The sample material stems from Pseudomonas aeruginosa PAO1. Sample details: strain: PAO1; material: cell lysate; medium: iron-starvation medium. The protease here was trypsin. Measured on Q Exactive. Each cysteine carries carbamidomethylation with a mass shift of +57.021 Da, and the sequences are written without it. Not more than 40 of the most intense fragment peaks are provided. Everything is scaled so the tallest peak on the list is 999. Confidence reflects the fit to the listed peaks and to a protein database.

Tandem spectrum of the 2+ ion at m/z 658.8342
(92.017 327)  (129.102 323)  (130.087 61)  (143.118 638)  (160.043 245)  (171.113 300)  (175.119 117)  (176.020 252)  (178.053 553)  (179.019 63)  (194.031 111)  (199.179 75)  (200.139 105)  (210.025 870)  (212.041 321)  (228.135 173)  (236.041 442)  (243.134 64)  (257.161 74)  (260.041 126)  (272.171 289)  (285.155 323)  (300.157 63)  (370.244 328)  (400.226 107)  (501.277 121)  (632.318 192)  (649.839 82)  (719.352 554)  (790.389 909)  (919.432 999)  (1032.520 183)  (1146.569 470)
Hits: {"GIGGIEASMTQPR": "confident, 99%"}
Monoisotopic mass: 1315.6554 Da
Precursor error: -1.2 ppm
Backbone bonds with an ion: 11 of 12
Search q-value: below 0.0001
Source protein: Probable TonB-dependent receptor (PA4156, Q9HWM5)
Protein positions: 672-684
Organism: Pseudomonas aeruginosa
Observed mass: 1315.654 Da
Order taken from the database: G1-I2
Fragment matches:
(92.017 327) [unassigned]  (129.102 323) [unassigned]  (130.087 61) [unassigned]  (143.118 638) [a(2)]  (160.043 245) [unassigned]  (171.113 300) [b(2)]  (175.119 117) [y(1)]  (176.020 252) [unassigned]  (178.053 553) [unassigned]  (179.019 63) [unassigned]  (194.031 111) [unassigned]  (199.179 75) [unassigned]  (200.139 105) [a(3)]  (210.025 870) [unassigned]  (212.041 321) [unassigned]  (228.135 173) [b(3)]  (236.041 442) [unassigned]  (243.134 64) [int(IE)]  (257.161 74) [a(4)]  (260.041 126) [unassigned]  (272.171 289) [y(2)]  (285.155 323) [b(4)]  (300.157 63) [int(GIE)]  (370.244 328) [unassigned]  (400.226 107) [y(3)]  (501.277 121) [y(4)]  (632.318 192) [y(5)]  (649.839 82) [prec-H2O^2+]  (719.352 554) [y(6)]  (790.389 909) [y(7)]  (919.432 999) [y(8)]  (1032.520 183) [y(9)]  (1146.569 470) [y(11)]